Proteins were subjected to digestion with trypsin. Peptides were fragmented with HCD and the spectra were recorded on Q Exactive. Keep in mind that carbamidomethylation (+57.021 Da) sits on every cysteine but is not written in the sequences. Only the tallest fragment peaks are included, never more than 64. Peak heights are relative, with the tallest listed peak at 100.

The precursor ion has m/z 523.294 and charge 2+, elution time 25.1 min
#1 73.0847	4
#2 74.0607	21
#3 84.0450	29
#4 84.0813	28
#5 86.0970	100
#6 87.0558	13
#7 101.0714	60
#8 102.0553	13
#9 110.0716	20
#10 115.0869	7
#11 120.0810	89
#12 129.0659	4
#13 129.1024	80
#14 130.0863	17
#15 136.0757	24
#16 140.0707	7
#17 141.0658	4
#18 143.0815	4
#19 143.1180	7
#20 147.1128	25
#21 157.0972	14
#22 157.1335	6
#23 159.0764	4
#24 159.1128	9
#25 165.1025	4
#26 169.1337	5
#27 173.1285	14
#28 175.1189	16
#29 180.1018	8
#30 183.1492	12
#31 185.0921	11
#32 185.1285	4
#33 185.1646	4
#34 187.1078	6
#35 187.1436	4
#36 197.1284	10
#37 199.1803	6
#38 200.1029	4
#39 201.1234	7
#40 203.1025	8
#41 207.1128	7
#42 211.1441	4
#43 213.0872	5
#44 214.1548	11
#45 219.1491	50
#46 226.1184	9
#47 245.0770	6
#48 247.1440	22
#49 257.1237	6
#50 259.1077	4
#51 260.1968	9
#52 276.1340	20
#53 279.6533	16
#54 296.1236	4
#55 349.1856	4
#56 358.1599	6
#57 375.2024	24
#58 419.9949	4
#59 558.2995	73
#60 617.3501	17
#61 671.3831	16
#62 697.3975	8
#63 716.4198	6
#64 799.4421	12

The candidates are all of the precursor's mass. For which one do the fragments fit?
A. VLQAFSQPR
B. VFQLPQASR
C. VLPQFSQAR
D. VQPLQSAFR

Pick B, VFQLPQASR.

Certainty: 99%
Explained peaks: {"y(1)": 175.1189, "y(5)": 558.2995, "y(5)²⁺": 279.6533, "y(6)": 671.3831, "y(7)": 799.4421, "b(2)": 247.1440, "b(3)": 375.2024, "a(2)": 219.1491, "immonium Q-NH3": 84.0450, "immonium L/I": 86.0970, "immonium Q": 101.0714, "immonium F": 120.0810}